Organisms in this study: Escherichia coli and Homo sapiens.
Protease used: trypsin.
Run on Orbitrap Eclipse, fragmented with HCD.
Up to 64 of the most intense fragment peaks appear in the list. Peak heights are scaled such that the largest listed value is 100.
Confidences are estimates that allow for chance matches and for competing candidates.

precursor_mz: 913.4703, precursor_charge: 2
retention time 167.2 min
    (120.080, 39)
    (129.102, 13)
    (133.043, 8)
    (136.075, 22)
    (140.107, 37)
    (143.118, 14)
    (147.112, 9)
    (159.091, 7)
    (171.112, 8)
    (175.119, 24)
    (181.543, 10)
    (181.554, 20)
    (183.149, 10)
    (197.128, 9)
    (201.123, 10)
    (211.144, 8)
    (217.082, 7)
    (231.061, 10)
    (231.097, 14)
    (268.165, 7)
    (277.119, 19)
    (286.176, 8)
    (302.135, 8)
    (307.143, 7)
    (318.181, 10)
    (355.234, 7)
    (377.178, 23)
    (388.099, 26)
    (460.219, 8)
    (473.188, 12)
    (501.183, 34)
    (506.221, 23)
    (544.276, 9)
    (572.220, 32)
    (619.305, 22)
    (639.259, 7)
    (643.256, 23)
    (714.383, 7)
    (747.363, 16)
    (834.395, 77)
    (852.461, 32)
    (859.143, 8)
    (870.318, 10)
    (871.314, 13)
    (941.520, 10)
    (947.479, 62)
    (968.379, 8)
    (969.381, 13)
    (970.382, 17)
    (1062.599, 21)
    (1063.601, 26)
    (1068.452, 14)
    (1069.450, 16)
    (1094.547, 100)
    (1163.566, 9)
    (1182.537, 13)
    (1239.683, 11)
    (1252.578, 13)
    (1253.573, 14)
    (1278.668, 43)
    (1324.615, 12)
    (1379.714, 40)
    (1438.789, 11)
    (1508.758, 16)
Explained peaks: 120.080 [F immonium], 143.118 [a2], 171.112 [b2], 175.119 [y1], 201.123 [internal-LS], 217.082 [internal-ES], 231.097 [internal-ET], 268.165 [internal-TK(+56.03)-H2O], 277.119 [internal-FE], 286.176 [internal-TK(+56.03)], 318.181 [b3], 377.178 [y3], 506.221 [y4], 619.305 [y5], 714.383 [b6-H2O], 747.363 [y6], 834.395 [y7], 947.479 [y8], 1094.547 [y9], 1278.668 [y10], 1379.714 [y11], 1508.758 [y12]
Proposed peptide: GIFETK(+56.03)FLSQIESDR (prob. 90%)
PTMs: propionylation on K6; Monoisotopic mass: 1824.9258 Da; Precursor error: +0.1 ppm; Explained intensity: 49%; Residues the ladder does not order: G1-I2, S13-D14